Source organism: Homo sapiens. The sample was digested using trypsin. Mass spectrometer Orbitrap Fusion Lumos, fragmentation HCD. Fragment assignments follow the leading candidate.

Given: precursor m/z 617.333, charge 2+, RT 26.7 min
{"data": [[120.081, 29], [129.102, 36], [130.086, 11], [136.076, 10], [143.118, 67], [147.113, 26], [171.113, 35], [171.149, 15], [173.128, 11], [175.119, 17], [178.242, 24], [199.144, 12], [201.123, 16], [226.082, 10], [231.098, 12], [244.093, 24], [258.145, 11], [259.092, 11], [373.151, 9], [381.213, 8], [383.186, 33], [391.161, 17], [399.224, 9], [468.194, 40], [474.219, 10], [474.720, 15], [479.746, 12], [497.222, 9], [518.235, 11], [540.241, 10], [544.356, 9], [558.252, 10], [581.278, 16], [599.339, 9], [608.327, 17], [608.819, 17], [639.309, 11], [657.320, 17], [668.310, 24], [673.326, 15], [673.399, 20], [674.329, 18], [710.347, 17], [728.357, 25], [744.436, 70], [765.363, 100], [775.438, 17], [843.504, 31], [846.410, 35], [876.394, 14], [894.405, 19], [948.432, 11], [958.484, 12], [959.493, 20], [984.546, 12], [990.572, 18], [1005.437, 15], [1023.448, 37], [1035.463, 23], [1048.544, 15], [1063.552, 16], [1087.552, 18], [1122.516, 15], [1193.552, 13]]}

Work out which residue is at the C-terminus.
Arginine, symbol R.

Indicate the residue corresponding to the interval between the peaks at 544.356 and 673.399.
Here the gap is 129.043, a match for glutamate (E) with its residue mass of 129.043.

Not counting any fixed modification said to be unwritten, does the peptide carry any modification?
Negative.

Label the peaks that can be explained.
175.119 = y1 +R | 544.356 = y4 +IQK | 673.399 = y5 +E | 744.436 = y6 +A | 843.504 = y7 +V | 990.572 = y8 +F | 244.093 = b2 +EN | 391.161 = b3 +F | 226.082 = b2-18 | 373.151 = b3-18 | 608.327 = parent-18^2 | 608.819 = parent-17^2 | 120.081 = imm. F

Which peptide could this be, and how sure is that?
ENFVAEIQKR (prob. 99%)

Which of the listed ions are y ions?
y1, y4, y5, y6, y7 and y8.

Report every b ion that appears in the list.
b2 and b3.